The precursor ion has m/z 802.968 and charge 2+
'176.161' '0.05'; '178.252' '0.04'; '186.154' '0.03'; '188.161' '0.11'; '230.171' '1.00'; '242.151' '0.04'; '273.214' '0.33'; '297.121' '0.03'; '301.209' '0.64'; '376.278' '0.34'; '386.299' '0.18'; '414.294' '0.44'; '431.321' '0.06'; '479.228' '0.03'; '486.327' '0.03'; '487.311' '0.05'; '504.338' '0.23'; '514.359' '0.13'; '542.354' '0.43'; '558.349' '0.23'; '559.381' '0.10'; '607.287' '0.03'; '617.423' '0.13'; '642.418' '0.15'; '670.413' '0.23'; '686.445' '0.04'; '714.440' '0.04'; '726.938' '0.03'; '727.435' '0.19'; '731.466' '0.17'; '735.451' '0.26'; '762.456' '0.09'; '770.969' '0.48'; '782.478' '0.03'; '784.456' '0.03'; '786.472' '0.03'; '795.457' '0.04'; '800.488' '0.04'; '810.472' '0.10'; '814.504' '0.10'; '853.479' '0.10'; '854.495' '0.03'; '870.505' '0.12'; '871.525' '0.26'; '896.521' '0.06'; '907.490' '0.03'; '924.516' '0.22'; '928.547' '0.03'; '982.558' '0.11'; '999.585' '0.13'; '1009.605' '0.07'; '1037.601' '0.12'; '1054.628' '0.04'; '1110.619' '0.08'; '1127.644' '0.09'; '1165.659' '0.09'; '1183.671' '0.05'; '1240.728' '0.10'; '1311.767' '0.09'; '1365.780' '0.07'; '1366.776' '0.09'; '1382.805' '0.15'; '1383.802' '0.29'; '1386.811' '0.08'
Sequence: [TMT6plex]-ALQQGM[Oxidation]NLQK[TMT6plex] - 99%
Elemental formula: C63[13C]8H123N17[15N]2O20S; Theoretical neutral mass: 1603.9122 Da; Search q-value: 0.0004; Organism: Desulfitobacterium hafniense; Precursor neutral mass: 1603.921 Da; Stretches of unproven order: none
Fragment assignments: 230.171 = cleaved tag | 301.209 = b1 | 770.969 = precursor-64(2+) | 414.294 = b2 | 542.354 = b3 | 376.278 = y1 | 273.214 = a1 | 871.525 = y6-64 | 504.338 = y2 | 670.413 = b4 | 924.516 = b7-64 | 727.435 = b5 | 386.299 = a2 | 731.466 = y4 | 642.418 = a4 | 514.359 = a3 | 999.585 = y7-64 | 617.423 = y3 | 1037.601 = b8-64 | 810.472 = b6-64 | 814.504 = y5-64 | 1240.728 = y9-64 | 1127.644 = y8-64 | 1165.659 = b9-64 | 487.311 = y2-17 | 714.440 = y4-17 | 486.327 = y2-18

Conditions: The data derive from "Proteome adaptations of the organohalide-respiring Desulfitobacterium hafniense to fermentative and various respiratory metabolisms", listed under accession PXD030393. The sample is from Desulfitobacterium hafniense DCB-2. The sample: strain: DCB-2; material: cells; extract: OFF-Gel peptide fraction; fraction: 12. enzyme=trypsin. Note that the data were acquired on Orbitrap Fusion Lumos with HCD fragmentation.